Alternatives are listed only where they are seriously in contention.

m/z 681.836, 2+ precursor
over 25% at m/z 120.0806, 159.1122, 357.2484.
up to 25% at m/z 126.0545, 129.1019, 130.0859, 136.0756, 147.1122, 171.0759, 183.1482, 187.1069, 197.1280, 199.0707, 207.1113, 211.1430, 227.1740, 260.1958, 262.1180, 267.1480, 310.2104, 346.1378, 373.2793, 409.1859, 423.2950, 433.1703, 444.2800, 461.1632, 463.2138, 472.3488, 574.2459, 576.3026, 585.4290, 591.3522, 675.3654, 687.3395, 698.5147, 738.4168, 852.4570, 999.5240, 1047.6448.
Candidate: ESFFNFFSPLK (0.99)
Elemental formula: C68H91N13O17 | Explained intensity: 56% | Organism: Mus musculus | Residues whose order the peaks leave open: E1-F3
Peak annotations: 120.0806 = imm F, 357.2484 = y3, 147.1122 = y1, 260.1958 = y2, 444.2800 = y4, 852.4570 = y7, 129.1019 = y1-H2O, 199.0707 = b2-H2O, 738.4168 = y6, 130.0859 = y1-NH3, 999.5240 = y8, 262.1180 = internal FN, 591.3522 = y5, 183.1482 = internal PL-CO, 409.1859 = internal FFN, 346.1378 = b3-H2O, 211.1430 = internal PL

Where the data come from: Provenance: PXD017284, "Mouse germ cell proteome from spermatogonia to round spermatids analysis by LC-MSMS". The biological source of the sample is Mus musculus. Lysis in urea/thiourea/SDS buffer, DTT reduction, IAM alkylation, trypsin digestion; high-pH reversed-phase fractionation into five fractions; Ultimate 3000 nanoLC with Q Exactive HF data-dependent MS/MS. Recorded for this sample: material: male germ cells; fraction: fraction 5. Digestion enzyme: trypsin. Instrument: Q Exactive HF; fragmentation: HCD.